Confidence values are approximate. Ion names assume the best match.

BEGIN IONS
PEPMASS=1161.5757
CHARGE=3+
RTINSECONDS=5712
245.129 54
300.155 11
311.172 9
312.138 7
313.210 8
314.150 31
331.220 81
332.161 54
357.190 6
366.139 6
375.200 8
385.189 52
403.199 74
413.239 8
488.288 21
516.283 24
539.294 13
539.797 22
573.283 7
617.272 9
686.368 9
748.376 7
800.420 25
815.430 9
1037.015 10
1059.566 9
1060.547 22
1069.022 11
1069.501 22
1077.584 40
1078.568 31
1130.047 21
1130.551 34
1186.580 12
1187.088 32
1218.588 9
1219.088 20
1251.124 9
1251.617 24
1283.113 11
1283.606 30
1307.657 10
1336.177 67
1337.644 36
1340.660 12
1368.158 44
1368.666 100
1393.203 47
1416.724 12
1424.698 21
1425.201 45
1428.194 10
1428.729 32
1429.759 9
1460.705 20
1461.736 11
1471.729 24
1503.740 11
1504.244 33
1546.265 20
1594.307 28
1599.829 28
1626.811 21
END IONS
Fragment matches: 331.220: y2 +RR; 1077.584: y9; 539.294: y9 2+; 1599.829: y13; 800.420: y13 2+; 1218.588: y20 2+; 1283.113: y21 2+ +E; 1368.158: y23 2+ +GL; 1424.698: y24 2+ +I; 1503.740: y26 2+ +SA; 748.376: b7; 313.210: y2-H2O; 573.283: y5-NH3; 686.368: y6-NH3; 1059.566: y9-H2O; 1060.547: y9-NH3; 312.138: b3-H2O; 617.272: b6-H2O; 300.155: internal GLE; 314.150: internal PFS-H2O; 332.161: internal PFS; 403.199: internal PFSA; 413.239: internal IGLE; 488.288: internal NFII; 516.283: internal PFSAI; 1219.088: y20 2+ isotope; 1283.606: y21 2+ isotope; 1368.666: y23 2+ isotope; 1425.201: y24 2+ isotope; 1504.244: y26 2+ isotope
Candidates: {"MTPFSAIGLELWSM(ox)TSDIFFDNFIISGDRR": 0.90}
Modified residues: oxidation on M14; Molecular formula: C158H236N38O47S2; Precursor mass error: +10.5 ppm; Share of listed intensity explained: 53%; Source protein: Calnexin (Canx, P35564); Location: 417-446; Stretches of unproven order: M1-F4, S5-A6, G8-L9, L11-D17, I18-D21, N22-D28

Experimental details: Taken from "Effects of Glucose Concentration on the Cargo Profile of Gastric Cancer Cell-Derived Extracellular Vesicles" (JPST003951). The sample was sourced from Mus musculus. Experimental condition: strain: GAN-KP gastric cancer cells; material: extracellular vesicles from conditioned medium. Proteins were cut into peptides with trypsin. Instrument for these spectra: Q Exactive.